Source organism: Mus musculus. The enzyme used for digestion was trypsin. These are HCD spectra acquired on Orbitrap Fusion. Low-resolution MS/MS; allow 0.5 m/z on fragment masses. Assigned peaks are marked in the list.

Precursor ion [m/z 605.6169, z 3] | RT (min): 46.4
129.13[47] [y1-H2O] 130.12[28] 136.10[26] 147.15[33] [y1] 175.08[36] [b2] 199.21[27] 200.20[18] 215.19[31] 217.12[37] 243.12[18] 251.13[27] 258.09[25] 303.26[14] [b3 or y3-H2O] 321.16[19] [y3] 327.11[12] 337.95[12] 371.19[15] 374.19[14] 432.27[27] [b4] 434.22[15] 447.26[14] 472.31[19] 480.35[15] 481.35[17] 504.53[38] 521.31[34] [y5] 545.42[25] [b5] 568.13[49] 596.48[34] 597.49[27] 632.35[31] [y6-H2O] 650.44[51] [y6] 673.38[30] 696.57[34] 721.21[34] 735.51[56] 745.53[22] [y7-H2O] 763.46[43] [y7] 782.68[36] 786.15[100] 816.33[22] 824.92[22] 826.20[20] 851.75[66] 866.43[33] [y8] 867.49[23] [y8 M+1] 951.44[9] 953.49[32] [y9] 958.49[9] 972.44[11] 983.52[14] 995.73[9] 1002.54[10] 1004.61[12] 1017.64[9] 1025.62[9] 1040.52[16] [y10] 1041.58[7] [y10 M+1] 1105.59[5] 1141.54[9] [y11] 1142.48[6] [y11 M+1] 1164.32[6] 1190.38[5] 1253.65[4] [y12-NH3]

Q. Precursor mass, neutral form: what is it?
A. The calculation (m/z − 1.00728) × 3 returns 1813.829 Da.

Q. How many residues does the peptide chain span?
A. Its length is 17 residues.

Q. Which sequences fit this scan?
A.
1) SSQEIETSSCLESLSSK (confidence 0.99)

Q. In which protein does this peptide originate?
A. Signal-induced proliferation-associated 1-like protein 1 (Sipa1l1, Q8C0T5), residues 96 to 112.

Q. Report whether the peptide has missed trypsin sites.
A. None were missed.

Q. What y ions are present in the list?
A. y1, y3, y5, y6, y7, y8, y9, y10 and y11.

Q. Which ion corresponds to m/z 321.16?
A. The ion at m/z 321.16 is y3, corresponding to the last 3 residues (SSK), charge 1+.